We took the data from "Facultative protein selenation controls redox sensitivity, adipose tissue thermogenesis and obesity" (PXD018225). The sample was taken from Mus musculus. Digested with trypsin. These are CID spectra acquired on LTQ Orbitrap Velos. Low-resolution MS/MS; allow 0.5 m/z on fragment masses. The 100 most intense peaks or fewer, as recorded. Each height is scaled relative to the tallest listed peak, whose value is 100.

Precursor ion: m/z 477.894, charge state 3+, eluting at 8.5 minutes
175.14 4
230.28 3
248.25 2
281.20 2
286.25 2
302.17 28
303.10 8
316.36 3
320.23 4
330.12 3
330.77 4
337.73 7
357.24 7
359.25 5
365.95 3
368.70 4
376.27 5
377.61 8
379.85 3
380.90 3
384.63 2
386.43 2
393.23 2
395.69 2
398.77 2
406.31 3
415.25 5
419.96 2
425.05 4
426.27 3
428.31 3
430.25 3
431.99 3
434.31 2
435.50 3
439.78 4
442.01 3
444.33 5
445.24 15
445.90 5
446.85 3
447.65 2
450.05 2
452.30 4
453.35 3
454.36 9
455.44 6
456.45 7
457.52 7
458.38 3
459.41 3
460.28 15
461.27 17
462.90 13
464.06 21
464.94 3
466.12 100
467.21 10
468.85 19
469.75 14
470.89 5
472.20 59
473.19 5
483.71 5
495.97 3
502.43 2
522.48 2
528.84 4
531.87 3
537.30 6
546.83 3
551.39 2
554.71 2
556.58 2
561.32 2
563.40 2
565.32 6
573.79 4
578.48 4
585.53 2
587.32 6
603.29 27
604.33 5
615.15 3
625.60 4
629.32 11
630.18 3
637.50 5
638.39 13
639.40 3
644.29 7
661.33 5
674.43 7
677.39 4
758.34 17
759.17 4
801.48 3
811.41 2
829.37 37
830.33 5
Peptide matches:
- [TMT6plex]-EC[Nethylmaleimide]GNAHYQR	0.99
Mods: a TMT 6/10/11-plex tag on the N-terminus and N-ethylmaleimide on C2
Calculated mass: 1430.6564 Da
Explained intensity: 45%
Bond coverage: 7 of 8
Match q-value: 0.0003
Organism: Mus musculus
Identified fragments: 175.14 -> y1 | 302.17 -> y4 2+ | 359.25 -> b1 | 466.12 -> y3 | 467.21 -> y3 isotope | 472.20 -> precursor-H2O 3+ | 587.32 -> b2 | 603.29 -> y4 | 604.33 -> y4 isotope | 629.32 -> b8 2+ | 644.29 -> b3 | 674.43 -> y5 | 758.34 -> b4 | 759.17 -> b4 isotope | 829.37 -> b5 | 830.33 -> b5 isotope